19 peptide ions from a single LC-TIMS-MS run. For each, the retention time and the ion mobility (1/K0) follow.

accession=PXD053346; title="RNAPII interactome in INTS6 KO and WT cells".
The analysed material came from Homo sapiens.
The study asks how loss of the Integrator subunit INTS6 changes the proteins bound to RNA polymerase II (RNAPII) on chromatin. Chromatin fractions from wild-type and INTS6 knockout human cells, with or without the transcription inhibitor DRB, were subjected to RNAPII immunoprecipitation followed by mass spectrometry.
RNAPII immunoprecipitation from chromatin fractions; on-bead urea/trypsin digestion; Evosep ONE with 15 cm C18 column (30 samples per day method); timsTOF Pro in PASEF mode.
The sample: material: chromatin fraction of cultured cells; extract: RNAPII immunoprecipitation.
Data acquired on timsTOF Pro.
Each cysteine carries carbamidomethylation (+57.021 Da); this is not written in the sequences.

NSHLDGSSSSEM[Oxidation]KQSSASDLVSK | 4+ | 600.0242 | 10.0 min | 0.820
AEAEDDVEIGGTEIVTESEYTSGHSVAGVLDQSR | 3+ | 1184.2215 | 33.0 min | 1.084
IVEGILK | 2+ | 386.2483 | 19.2 min | 0.743
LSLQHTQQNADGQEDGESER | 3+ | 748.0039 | 11.0 min | 0.889
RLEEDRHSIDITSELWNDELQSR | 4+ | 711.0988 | 28.6 min | 0.859
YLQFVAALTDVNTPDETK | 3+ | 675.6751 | 38.0 min | 0.940
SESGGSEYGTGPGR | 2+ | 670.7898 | 8.1 min | 0.866
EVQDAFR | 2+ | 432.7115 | 17.1 min | 0.743
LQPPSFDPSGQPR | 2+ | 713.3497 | 22.0 min | 0.972
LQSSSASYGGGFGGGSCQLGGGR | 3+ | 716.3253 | 19.4 min | 0.958
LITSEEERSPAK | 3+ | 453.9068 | 9.2 min | 0.765
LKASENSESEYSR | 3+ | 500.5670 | 7.6 min | 0.757
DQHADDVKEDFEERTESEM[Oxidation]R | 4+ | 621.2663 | 15.2 min | 0.862
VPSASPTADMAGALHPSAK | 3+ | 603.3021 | 19.7 min | 0.869
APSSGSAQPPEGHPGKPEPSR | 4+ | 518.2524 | 7.2 min | 0.817
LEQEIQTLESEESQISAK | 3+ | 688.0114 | 29.0 min | 0.911
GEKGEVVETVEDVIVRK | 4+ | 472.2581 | 27.1 min | 0.803
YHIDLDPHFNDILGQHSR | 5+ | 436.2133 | 28.9 min | 0.780
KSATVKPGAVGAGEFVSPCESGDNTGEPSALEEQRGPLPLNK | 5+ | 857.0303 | 24.3 min | 0.985